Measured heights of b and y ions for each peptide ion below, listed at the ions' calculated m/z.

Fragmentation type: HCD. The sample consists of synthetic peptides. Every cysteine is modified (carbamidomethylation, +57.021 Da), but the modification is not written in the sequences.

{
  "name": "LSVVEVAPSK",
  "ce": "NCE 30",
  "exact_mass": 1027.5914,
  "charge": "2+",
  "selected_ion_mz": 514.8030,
  "x": [147.113,201.123,234.145,300.192,331.198,365.211,399.260,402.235,414.745,501.303,528.303,630.346,729.414,828.483,915.515],
  "relInt": [5,37,5,12,79,6,2,32,3,29,2,79,100,49,46],
  "ann": ["y1","b2","y2","b3","y3","y7++","b4","y4","y8++","y5","b5","y6","y7","y8","y9"]
}

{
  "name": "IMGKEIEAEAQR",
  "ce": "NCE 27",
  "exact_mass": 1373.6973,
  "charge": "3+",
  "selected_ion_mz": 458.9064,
  "x": [175.119,245.132,287.651,303.178,374.215,401.212,503.257,537.283,559.291,565.794,574.294,631.314,672.375,703.337,801.417,816.421,872.455,945.464,1130.580],
  "relInt": [6,8,2,5,24,1,23,11,11,78,42,100,3,34,3,26,2,30,1],
  "ann": ["y1","b2","y5++","y2","y3","b7++","y4","y9++","b5","y10++","y5","y11++","b6","y6","b7","y7","b8","y8","y10"]
}

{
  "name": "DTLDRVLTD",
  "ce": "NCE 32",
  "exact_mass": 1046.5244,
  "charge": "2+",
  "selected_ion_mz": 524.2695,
  "x": [134.045,217.082,235.092,301.151,330.166,350.685,407.227,457.751,601.294,603.346,700.362,718.373,813.446,831.457,914.494],
  "relInt": [48,62,100,4,9,4,6,6,25,19,55,67,93,98,11],
  "ann": ["y1","b2","y2","b5++","b3","b6++","b7++","b8++","b5","y5","b6","y6","b7","y7","b8"]
}

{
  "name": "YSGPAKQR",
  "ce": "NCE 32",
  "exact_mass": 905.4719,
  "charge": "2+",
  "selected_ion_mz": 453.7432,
  "x": [175.119,251.103,300.185,303.178,328.696,372.212,431.272,502.310,599.362,656.384,743.416],
  "relInt": [73,15,54,17,82,74,41,62,63,100,95],
  "ann": ["y1","b2","y5++","y2","y6++","y7++","y3","y4","y5","y6","y7"]
}

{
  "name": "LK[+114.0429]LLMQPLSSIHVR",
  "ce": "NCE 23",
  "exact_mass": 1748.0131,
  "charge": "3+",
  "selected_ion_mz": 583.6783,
  "x": [175.119,206.127,274.187,306.185,349.701,356.229,357.223,411.246,421.252,454.769,469.313,469.778,518.799,524.330,526.320,569.836,582.397,611.362,640.861,697.403,698.394,713.438,787.958,811.478,841.496,908.531,1051.633],
  "relInt": [5,1,4,3,10,19,9,14,39,87,8,32,7,6,14,5,22,24,14,49,96,41,4,13,83,100,4],
  "ann": ["y1","y3++","y2","y5++","y6++","b2","b5++","y3","b6++","y8++","b3","b7++","y9++","y4","b8++","b9++","b4","y5","y11++","y12++","y6","b5","b13++","y7","b6","y8","b8"]
}

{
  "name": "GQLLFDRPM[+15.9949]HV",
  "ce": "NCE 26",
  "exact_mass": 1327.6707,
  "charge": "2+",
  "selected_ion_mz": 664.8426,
  "x": [186.087,255.145,299.171,412.255,459.219,499.233,515.761,559.324,572.303,606.303,636.332,655.334,674.351,770.361,830.452,917.430,1030.514,1074.540,1143.598,1211.599],
  "relInt": [87,19,92,17,4,12,23,6,45,43,5,31,7,33,18,100,67,20,36,2],
  "ann": ["b2","y2","b3","b4","y7++","y4","y8++","b5","y9++","b10++","y10++","y5","b6","y6","b7","y7","y8","b9","y9","b10"]
}

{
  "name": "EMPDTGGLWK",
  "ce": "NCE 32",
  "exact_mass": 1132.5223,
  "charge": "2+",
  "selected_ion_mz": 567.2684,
  "x": [147.113,261.090,333.192,437.227,446.276,502.747,503.298,560.319,661.367,776.394,873.446],
  "relInt": [9,9,14,100,2,2,3,13,43,39,77],
  "ann": ["y1","b2","y2","y8++","y3","y9++","y4","y5","y6","y7","y8"]
}

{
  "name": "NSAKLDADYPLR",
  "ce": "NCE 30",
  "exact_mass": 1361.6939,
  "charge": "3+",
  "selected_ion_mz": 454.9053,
  "x": [175.119,193.132,274.663,288.203,315.166,385.256,401.214,408.198,514.298,548.319,624.833,629.325,663.346,700.362,734.383,815.389,849.410,962.494,978.453],
  "relInt": [18,15,3,11,2,100,20,2,7,41,3,7,20,4,9,14,11,3,1],
  "ann": ["y1","y3++","y4++","y2","b6++","y3","b4","b8++","b5","y4","y11++","b6","y5","b7","y6","b8","y7","y8","b9"]
}

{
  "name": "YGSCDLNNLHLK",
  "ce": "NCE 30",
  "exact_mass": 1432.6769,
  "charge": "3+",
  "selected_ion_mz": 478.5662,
  "x": [147.113,221.092,260.197,308.124,369.716,397.256,468.155,510.340,563.787,583.182,607.303,624.383,635.814,738.426,851.510,966.537,1126.567],
  "relInt": [79,58,62,17,5,79,12,47,46,80,30,67,62,100,49,68,14],
  "ann": ["y1","b2","y2","b3","y6++","y3","b4","y4","y9++","b5","y10++","y5","y11++","y6","y7","y8","y9"]
}

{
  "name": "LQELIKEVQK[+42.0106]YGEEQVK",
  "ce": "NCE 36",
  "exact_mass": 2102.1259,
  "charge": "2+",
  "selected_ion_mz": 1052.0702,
  "x": [147.113,242.150,371.193,484.277,689.346,852.410,854.498,1022.515,1150.574,1249.642,1378.685,1506.780],
  "relInt": [9,68,100,40,22,11,9,20,9,12,10,20],
  "ann": ["y1","b2","b3","b4","y6","y7","b7","y8","y9","y10","y11","y12"]
}

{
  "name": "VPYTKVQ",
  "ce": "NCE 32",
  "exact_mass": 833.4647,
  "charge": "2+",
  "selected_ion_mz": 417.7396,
  "x": [147.076,197.128,246.145,295.171,360.192,368.205,374.240,475.287,589.334,638.351,735.404],
  "relInt": [14,6,13,1,3,100,16,50,15,59,14],
  "ann": ["y1","b2","y2","b5++","b3","y6++","y3","y4","b5","y5","y6"]
}

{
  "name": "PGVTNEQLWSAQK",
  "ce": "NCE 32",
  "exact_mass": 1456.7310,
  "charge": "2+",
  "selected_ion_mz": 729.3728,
  "x": [147.113,155.081,254.150,275.171,346.208,355.198,433.241,469.241,598.283,619.320,680.846,726.342,732.404,839.426,860.462,989.505,1025.505,1103.548,1112.537,1204.596,1303.664,1311.633,1360.686],
  "relInt": [41,100,46,23,21,15,62,8,18,49,5,21,31,26,23,23,10,26,5,54,5,5,21],
  "ann": ["y1","b2","b3","y2","y3","b4","y4","b5","b6","y5","y12++","b7","y6","b8","y7","y8","b9","y9","b10","y10","y11","b12","y12"]
}

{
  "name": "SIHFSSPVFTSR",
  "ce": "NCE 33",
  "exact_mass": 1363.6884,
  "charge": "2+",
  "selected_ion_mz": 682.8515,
  "x": [175.119,201.123,262.151,338.182,363.199,485.251,510.267,514.264,572.283,582.793,609.336,639.336,659.315,706.388,793.420,855.436,880.452,1027.521,1164.580],
  "relInt": [12,4,2,69,4,11,5,2,4,79,2,2,2,23,26,1,100,95,12],
  "ann": ["y1","b2","y2","b3","y3","b4","y4","y9++","b5","y10++","y5","y11++","b6","y6","y7","b8","y8","y9","y10"]
}

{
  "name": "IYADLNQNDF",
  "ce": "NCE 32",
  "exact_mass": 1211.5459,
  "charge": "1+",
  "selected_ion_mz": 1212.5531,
  "x": [166.086,277.155,281.113,348.192,395.156,463.219,523.215,576.303,637.258,690.346,818.404],
  "relInt": [7,74,12,22,9,100,12,10,7,16,12],
  "ann": ["y1","b2","y2","b3","y3","b4","y4","b5","y5","b6","b7"]
}